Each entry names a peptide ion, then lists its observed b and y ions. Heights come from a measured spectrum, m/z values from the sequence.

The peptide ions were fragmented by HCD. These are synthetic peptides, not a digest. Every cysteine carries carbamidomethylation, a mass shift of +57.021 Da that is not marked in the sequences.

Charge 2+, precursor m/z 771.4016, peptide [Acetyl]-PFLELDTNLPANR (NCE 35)
175.119 11 y1
287.139 100 b2
289.162 3 y2
360.199 3 y3
400.223 54 b3
457.252 86 y4
529.266 31 b4
570.336 12 y5
642.350 5 b5
684.379 10 y6
785.426 28 y7
858.424 2 b7
900.453 32 y8
1013.537 34 y9
1085.551 3 b9
1142.580 25 y10
1255.664 7 y11
1402.733 3 y12

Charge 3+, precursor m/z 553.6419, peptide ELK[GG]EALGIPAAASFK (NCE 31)
147.113 3 y1
294.181 2 y2
346.192 82 y7^2
381.213 5 y3
428.232 1 b7^2
452.250 4 y4
523.287 13 y5
594.325 14 y6
685.352 2 b5
691.377 100 y7
798.436 3 b6
855.457 22 b7
861.483 5 y9
968.541 6 b8

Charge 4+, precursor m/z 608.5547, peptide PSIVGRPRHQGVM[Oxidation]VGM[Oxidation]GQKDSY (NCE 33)
182.081 36 y1
185.092 18 b2
269.113 9 y2
298.176 4 b3
395.892 5 b11^3
422.679 4 y7^2
428.914 20 b12^3
477.926 100 b13^3
510.949 7 b14^3
512.235 20 y4
529.956 22 b15^3
593.334 15 b11^2
640.294 2 y5
642.868 33 b12^2
683.360 4 b19^3
697.315 31 y6
716.385 65 b13^2
721.702 7 b20^3
750.713 7 b21^3
765.920 5 b14^2
778.720 5 y21^3
794.430 35 b15^2
844.351 16 y7
867.948 4 b16^2
896.459 4 b17^2
901.372 15 y8
960.488 4 b18^2
1000.440 5 y9

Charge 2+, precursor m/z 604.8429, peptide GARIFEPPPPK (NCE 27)
147.113 5 y1
244.166 8 y2
268.166 2 y5^2
285.167 3 b3
337.685 5 b6^2
341.218 35 y3
386.211 88 b7^2
398.251 1 b4
434.737 100 b8^2
438.271 19 y4
483.264 24 b9^2
531.790 2 b10^2
535.324 61 y5
545.319 7 b5
664.366 2 y6
674.362 100 b6
771.415 30 b7
811.435 2 y7
868.468 21 b8
924.519 3 y8
965.520 3 b9

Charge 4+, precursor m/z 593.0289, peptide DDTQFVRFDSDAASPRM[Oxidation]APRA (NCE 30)
231.061 28 b2
332.109 8 b3
343.209 2 y3
451.237 3 y8^2
460.167 3 b4
486.756 7 y9^2
522.274 27 y10^2
555.271 27 y15^3
561.281 1 y5
562.754 1 b9^2
579.788 12 y11^2
588.293 36 y16^3
607.236 4 b5
623.304 21 y12^2
637.316 100 y17^3
680.002 57 y18^3
680.817 6 y13^2
713.685 59 y19^3
752.027 5 y20^3
754.352 7 y14^2

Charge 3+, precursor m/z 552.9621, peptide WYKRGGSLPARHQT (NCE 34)
120.066 13 y1
248.124 4 y2
346.187 2 b5^2
350.150 4 b2
355.191 44 y6^2
385.183 6 y3
418.214 1 b7^2
474.756 7 b8^2
523.283 1 b9^2
541.284 7 y4
590.321 12 y11^2
612.321 21 y5
636.852 17 b11^2
654.368 40 y12^2
705.381 20 b12^2
709.374 100 y6
735.900 65 y13^2
769.410 16 b13^2
822.458 2 y7
835.421 6 b7
948.505 12 b8
1023.533 4 y10

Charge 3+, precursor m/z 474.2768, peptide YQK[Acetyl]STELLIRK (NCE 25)
147.113 4 y1
208.653 1 y3^2
265.195 9 y4^2
292.129 18 b2
303.214 5 y2
321.737 16 y5^2
386.258 2 y6^2
390.182 1 b6^2
416.298 25 y3
436.782 4 y7^2
462.235 10 b3
480.298 20 y8^2
529.382 33 y4
549.267 3 b4
565.351 100 y9^2
629.380 32 y10^2
637.859 1 b10^2
642.466 20 y5
650.314 4 b5
771.509 5 y6
779.357 12 b6
872.556 4 y7
892.441 5 b7
959.588 4 y8

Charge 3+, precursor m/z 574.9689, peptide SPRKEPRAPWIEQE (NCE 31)
148.060 17 y1
276.119 11 y2
426.246 2 b7^2
461.764 3 b8^2
510.291 1 b9^2
563.288 2 y9^2
598.331 6 b5
603.331 44 b10^2
659.873 84 b11^2
724.394 100 b12^2
769.907 1 y12^2
788.423 28 b13^2

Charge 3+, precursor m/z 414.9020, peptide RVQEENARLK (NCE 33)
147.113 89 y1
256.177 53 b2
384.235 100 b3
416.298 21 y3
487.335 59 y4
492.254 43 b8^2
513.278 84 b4
601.378 87 y5
642.321 41 b5

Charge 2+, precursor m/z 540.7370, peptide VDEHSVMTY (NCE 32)
182.081 100 y1
215.103 4 b2
283.129 52 y2
334.156 1 b6^2
414.169 1 y3
450.200 3 b8^2
481.204 16 b4
568.236 44 b5
667.305 48 b6
798.345 32 b7
899.393 6 b8
981.398 2 y8

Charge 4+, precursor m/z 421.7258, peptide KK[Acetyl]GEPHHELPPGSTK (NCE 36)
147.113 27 y1
245.137 7 y5^2
248.160 17 y2
293.663 24 y6^2
299.208 9 b2
335.193 16 y3
360.195 3 b6^2
392.214 35 y4
414.727 27 y8^2
428.725 42 b7^2
485.272 14 b4
489.267 86 y5
493.246 100 b8^2
549.788 27 b9^2
582.325 3 b5
586.320 22 y6
719.383 81 b6
778.397 11 y14^2

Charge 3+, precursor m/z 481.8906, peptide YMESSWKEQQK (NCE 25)
147.113 3 y1
275.171 2 y2
295.111 8 b2
330.687 1 y5^2
403.230 2 y3
423.727 2 y6^2
424.154 2 b3
467.243 5 y7^2
510.759 19 y8^2
532.273 5 y4
575.280 100 y9^2
640.801 94 y10^2
660.367 5 y5
846.447 2 y6
933.479 2 y7
1020.511 3 y8

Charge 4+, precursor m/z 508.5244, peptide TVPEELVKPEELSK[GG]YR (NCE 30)
175.119 11 y1
201.123 40 b2
334.180 4 y4^2
338.182 8 y2
390.722 4 y5^2
568.291 38 y8^2
580.320 14 y3
610.991 100 y14^3
632.338 29 y9^2
667.352 29 y4
681.872 9 y10^2
738.414 13 y11^2
780.436 14 y5
802.936 47 y12^2
867.457 32 y13^2
909.479 7 y6
1038.521 5 y7
1135.574 40 y8
1263.669 3 y9